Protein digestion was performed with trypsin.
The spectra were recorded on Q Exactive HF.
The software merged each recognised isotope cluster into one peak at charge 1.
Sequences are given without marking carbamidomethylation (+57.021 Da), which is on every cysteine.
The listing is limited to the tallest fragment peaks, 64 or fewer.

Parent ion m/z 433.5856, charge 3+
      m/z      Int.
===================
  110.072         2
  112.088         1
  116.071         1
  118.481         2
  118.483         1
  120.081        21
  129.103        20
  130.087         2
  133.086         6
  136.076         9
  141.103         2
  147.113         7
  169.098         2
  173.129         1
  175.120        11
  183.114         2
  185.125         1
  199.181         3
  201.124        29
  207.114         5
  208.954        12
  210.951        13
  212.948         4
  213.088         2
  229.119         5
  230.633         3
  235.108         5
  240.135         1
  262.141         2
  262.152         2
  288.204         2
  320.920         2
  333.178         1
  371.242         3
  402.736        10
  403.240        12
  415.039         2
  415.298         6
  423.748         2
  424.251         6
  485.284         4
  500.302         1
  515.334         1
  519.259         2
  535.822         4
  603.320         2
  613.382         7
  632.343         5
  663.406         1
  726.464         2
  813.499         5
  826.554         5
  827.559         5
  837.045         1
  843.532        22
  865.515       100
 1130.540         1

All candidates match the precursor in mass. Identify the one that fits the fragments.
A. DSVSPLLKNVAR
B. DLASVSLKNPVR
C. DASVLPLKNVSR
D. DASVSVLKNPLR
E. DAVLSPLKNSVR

Selected: B, DLASVSLKNPVR.

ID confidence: almost certain
Ions assigned:
| m/z | ion |
|---|---|
| 201.124 | a2+ |
| 175.120 | y1+ |
| 613.382 | y5+ |
| 229.119 | b2+ |
| 813.499 | y7+ |
| 535.822 | y10++ |
| 485.284 | y4+ |
| 371.242 | y3+ |
| 726.464 | y6+ |
| 500.302 | y9++ |
| 112.088 | imm R-NH3 |